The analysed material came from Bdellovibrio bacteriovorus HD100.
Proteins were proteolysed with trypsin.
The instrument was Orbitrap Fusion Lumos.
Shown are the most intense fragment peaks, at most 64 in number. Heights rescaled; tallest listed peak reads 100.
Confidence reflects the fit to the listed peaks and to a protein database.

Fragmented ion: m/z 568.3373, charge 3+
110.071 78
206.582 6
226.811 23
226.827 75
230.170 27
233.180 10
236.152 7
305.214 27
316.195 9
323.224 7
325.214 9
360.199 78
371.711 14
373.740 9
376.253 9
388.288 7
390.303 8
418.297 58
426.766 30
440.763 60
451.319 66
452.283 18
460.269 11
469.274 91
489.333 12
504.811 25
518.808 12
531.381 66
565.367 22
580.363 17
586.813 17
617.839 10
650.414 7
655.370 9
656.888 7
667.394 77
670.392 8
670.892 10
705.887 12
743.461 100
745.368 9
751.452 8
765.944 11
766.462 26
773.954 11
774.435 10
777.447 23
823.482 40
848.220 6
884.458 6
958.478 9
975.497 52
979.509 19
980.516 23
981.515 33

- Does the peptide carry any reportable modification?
  Yes, record a TMTpro tag on the N-terminus and a TMTpro tag on K10.

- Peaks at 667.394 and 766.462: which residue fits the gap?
  Gap: 99.068 | Match: valine (V) | Residue mass: 99.068

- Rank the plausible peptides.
  (+304.21)-LLPDHGVSEK(+304.21)
Confidence: very high
Other candidates: none

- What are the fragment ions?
  110.071 → Imm-H
305.214 → tag ion
390.303 → a1
418.297 → b1
440.763 → b5++
451.319 → y1
460.269 → b6-H2O++
469.274 → b6++
518.808 → b7++
531.381 → b2
580.363 → y2
586.813 → y8++
617.839 → b9-H2O++
667.394 → y3
743.461 → b4
766.462 → y4
823.482 → y5

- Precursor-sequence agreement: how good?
  Expected m/z 568.3376; deviation -0.6 ppm.

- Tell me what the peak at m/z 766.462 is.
  At m/z 766.462 the ion is y4, which denotes the last 4 residues (VSEK), charge 1+.